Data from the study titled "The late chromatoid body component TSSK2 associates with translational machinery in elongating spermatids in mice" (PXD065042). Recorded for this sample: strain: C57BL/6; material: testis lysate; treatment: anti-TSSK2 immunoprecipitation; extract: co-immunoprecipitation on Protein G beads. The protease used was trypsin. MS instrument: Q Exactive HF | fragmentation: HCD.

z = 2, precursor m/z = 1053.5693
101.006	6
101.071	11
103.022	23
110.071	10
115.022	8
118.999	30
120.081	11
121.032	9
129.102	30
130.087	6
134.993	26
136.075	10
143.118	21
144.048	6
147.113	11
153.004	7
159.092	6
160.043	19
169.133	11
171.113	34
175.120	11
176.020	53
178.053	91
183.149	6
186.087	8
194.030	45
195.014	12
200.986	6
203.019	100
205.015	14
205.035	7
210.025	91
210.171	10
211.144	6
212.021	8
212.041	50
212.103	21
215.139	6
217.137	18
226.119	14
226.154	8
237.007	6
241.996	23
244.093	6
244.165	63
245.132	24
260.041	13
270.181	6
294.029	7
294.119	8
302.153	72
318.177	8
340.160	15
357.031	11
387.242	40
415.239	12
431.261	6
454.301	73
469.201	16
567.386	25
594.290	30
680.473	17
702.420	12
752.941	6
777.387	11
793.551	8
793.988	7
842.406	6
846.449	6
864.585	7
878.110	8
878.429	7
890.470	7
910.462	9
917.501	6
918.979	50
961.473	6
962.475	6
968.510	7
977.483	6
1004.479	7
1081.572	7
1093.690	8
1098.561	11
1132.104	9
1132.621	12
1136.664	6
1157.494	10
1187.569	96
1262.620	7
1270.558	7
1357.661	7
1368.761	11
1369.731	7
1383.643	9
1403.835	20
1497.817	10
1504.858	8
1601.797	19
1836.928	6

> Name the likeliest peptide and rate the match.
- AVVPNQEC(cam)DTQAILLPLPK	almost certain

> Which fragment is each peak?
imm. Q at 101.071; y1-H2O at 129.102; y1-NH3 at 130.087; a2 at 143.118; y1 at 147.113; b2 at 171.113; y2-H2O at 226.154; y2 at 244.165; b3 at 270.181; int. PNQ at 340.160; y4 at 454.301; int. PNQE at 469.201; y5 at 567.386; y6 at 680.473; y7 at 793.551; y8 at 864.585; y16-NH3^2 at 910.462; y16^2 at 918.979; y17^2 at 968.510; y10 at 1093.690; y12 at 1368.761; y13 at 1497.817; y16 at 1836.928